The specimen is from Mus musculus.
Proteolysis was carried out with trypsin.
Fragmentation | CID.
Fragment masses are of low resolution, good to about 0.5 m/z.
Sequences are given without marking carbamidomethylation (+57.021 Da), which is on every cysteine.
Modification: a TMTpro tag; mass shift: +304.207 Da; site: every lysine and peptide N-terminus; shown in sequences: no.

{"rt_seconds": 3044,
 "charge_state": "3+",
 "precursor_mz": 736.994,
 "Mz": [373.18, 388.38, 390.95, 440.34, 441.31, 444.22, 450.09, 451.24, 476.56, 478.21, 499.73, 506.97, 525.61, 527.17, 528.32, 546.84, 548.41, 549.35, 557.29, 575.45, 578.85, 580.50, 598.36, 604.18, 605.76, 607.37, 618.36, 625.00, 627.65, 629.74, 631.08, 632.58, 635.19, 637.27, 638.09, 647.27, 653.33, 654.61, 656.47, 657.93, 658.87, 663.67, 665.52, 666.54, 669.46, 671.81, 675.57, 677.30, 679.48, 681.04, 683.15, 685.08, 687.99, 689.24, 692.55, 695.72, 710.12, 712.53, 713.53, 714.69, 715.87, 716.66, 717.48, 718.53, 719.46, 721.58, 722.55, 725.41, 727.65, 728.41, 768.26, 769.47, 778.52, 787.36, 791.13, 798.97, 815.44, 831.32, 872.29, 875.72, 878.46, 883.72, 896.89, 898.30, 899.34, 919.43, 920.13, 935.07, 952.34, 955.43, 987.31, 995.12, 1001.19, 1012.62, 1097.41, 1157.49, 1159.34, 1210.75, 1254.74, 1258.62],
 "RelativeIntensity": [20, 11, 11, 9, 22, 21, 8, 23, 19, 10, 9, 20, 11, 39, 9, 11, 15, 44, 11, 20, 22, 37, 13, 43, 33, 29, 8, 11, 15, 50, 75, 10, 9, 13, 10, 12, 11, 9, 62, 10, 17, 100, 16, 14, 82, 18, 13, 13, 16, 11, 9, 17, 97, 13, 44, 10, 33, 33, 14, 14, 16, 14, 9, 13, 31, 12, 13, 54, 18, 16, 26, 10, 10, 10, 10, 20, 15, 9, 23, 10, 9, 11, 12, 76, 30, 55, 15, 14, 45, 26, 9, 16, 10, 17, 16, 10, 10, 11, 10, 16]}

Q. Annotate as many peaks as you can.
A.
m/z 580.50: b8(2+)
m/z 604.18: b3
m/z 627.65: y8(2+)
m/z 653.33: y3
m/z 656.47: y9(2+)
m/z 768.26: y4
m/z 898.30: b5
m/z 899.34: b5 iso1
m/z 952.34: y6-98
m/z 955.43: b6
m/z 995.12: b12(2+)
m/z 1159.34: b8

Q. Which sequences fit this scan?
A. LADMYGGM(+15.99)DS(+79.97)DKDS (0.95)

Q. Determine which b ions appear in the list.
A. b3, b5, b6, b8 and b12.

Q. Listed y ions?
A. y3, y4, y8 and y9.

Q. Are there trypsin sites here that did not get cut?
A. The count is 1, after K12.